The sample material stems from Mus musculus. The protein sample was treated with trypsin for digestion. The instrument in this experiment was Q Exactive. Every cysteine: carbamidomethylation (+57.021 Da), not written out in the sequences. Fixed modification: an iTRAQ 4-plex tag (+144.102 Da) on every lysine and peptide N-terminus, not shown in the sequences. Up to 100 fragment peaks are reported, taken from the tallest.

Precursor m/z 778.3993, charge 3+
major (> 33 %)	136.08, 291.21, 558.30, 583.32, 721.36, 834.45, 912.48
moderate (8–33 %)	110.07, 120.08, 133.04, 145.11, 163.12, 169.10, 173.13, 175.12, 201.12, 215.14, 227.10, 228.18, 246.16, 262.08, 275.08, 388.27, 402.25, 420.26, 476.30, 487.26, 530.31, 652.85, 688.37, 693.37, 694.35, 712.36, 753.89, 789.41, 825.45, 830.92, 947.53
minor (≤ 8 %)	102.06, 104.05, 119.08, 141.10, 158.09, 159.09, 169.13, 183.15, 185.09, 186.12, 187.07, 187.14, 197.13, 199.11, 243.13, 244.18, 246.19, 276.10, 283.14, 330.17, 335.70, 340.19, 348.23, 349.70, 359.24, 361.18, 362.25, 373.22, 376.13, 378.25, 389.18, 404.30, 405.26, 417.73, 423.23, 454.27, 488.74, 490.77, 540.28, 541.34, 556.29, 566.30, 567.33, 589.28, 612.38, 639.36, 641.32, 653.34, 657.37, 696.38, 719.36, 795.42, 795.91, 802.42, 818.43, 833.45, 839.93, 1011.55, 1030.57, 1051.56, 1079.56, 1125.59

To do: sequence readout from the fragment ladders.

Precursor neutral mass is 2332.176 Da (m/z 778.3993, charge state 3+).

In the y series, reading runs from the C-terminus and begins at water plus a proton (19.018):
y1 291.21: +272.19 = K(+144.10)
y2 420.26: +129.05 = E
y3 583.32: +163.06 = Y
y4 712.36: +129.04 = E
y5 825.45: +113.09 = L/I
y6 912.48: +87.03 = S
y7 1011.55: +99.07 = V
y8 1125.59: +114.04 = N
Last y ion to whole peptide (MH+): 1207.59 = a gap, not read here

Reading from the N-terminal end, the b series starts at a proton (1.007):
b1 244.18: +243.17 = V with the terminal +144.10
b2 373.22: +129.04 = E
b3 487.26: +114.04 = N
b4 558.30: +71.04 = A
b5 721.36: +163.06 = Y
b6 834.45: +113.09 = L/I
b7 947.53: +113.08 = L/I

From b 947.53, y 1125.59 and the neutral mass: 261.07 = a gap, perhaps C(+57.02) + T, or M(+15.99) + N

Partial sequence: VENAYLL[gap 261.07]NVSLEYEK. Mass does not tell L from I, so L stands for either.

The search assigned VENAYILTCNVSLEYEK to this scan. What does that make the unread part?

TC[Carbamidomethyl] accounts for the 261.07 gap (calc. 261.078).
Whole peptide: calculated 2332.186 Da, measured 2332.176.

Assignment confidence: 99%
Peak labels: 721.36 [b5]; 558.30 [b4]; 291.21 [y1]; 834.45 [b6]; 136.08 [imm. Y]; 912.48 [y6]; 583.32 [y3]; 145.11 [tag ion]; 420.26 [y2]; 712.36 [y4]; 487.26 [b3]; 693.37 [a5]; 402.25 [y2-H2O]; 825.45 [y5]; 694.35 [y4-H2O]; 947.53 [b7]; 275.08 [int. CN]; 133.04 [imm. C(cam)]; 530.31 [a4]; 173.13 [int. SL-CO]; 201.12 [int. SL]; 215.14 [int. LT]; 262.08 [int. TC]; 244.18 [b1]; 373.22 [b2]; 197.13 [int. LT-H2O]; 1011.55 [y7]; 566.30 [y3-NH3]; 187.14 [int. LT-CO]; 1030.57 [b8-H2O]; 243.13 [int. LE]; 330.17 [int. SLE]; 102.06 [imm. E]; 1125.59 [y8]; 376.13 [int. TCN]